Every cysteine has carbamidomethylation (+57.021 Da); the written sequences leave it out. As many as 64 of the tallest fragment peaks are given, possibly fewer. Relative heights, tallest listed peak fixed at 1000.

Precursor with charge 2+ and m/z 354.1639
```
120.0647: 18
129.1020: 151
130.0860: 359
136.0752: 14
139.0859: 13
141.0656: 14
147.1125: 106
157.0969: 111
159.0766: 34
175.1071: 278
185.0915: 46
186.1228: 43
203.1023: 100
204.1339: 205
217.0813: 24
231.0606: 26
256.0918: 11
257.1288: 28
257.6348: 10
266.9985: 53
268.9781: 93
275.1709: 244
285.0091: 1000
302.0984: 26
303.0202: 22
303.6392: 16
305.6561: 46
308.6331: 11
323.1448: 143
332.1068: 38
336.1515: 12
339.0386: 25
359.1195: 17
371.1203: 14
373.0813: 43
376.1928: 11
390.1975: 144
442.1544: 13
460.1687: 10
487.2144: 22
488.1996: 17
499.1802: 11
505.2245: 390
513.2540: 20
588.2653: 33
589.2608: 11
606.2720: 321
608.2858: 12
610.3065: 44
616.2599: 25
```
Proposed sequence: TTDDAGK
Estimated probability: 99%
Modified residues: none
Formula: C27H46N8O14
Monoisotopic mass: 706.3133 Da
Explained intensity: 58%
Cleavages seen: 6 of 6
Residues the ladder does not order: none
Peak annotations: y1-18 (129.1020), y1-17 (130.0860), y1 (147.1125), a2 (175.1071), b2-18 (185.0915), y2-18 (186.1228), b2 (203.1023), y2 (204.1339), internal TD (217.0813), internal DD (231.0606), y3 (275.1709), internal DDA (302.0984), y6^2 (303.6392), internal TDD (332.1068), internal DDAG (359.1195), y4 (390.1975), y5-18 (487.2144), y5-17 (488.1996), y5 (505.2245), y6-18 (588.2653), y6 (606.2720)

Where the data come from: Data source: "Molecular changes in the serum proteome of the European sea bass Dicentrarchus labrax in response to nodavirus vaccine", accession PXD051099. Origin (species): Dicentrarchus labrax. Sample details: material: blood serum. The digesting enzyme was trypsin. The data come from Orbitrap Exploris 480.